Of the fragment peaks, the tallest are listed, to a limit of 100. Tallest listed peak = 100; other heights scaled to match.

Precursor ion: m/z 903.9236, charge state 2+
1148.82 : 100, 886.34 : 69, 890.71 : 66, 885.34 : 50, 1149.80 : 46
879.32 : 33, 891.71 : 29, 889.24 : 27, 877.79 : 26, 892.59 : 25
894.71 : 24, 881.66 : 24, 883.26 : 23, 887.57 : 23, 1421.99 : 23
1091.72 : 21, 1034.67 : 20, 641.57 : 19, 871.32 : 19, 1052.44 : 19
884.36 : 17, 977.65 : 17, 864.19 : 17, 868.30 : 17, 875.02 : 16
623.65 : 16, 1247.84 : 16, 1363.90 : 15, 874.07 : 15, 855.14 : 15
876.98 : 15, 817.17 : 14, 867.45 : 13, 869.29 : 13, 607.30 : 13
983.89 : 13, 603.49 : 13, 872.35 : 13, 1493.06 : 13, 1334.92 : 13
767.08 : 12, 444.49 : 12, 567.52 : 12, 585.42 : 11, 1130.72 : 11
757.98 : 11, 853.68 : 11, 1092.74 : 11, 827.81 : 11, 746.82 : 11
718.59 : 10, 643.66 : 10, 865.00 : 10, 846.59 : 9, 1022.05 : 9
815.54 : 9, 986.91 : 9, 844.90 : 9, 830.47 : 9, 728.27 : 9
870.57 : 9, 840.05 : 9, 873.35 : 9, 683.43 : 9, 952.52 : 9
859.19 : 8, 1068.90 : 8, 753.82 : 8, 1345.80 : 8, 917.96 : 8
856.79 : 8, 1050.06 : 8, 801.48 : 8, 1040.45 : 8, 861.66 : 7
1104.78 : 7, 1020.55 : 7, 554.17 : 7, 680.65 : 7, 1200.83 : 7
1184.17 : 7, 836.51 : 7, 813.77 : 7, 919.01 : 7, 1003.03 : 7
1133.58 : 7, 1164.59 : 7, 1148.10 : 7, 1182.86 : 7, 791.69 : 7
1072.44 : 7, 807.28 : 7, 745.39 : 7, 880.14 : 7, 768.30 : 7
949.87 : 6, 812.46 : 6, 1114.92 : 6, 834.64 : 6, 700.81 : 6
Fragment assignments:
444.49	y4
890.71	y7
977.65	y8
1034.67	y9
1091.72	y10
1148.82	y11
1247.84	y12
1334.92	y13
1421.99	y14
853.68	y17++
1200.83	b13
1363.90	b14
1130.72	y11-H2O
641.57	b7-H2O
1182.86	b13-H2O
1345.80	b14-H2O
891.71	y7 iso1
1092.74	y10 iso1
1149.80	y11 iso1
First choice: TGRASSVGGGSPWYGPDR
Probability correct: 0.90
Other candidates: nothing close
Modifications: none | Elemental formula: C77H115N25O26 | Monoisotopic mass: 1805.8445 Da | Share of listed intensity explained: 30% | Bonds covered: 11 of 17 | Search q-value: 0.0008 | Taxon: Selaginella moellendorffii | Neutral mass: 1805.833 Da | Order not fixed by the main ion series: G2-A4, P12-W13, G15-R18

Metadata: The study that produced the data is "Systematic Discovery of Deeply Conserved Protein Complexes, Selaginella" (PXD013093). organism=Selaginella moellendorffii. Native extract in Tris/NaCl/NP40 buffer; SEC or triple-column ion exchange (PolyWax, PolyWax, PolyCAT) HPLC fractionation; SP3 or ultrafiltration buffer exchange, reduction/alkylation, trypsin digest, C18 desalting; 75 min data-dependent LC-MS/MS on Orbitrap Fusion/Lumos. Recorded for this sample: run type: fraction series; material: green tissue; extract: native protein extract, size exclusion chromatography; fraction: SEC fraction 04. Digested with trypsin. Measured on Orbitrap Fusion Lumos. Fragment masses are of low resolution, good to about 0.5 m/z.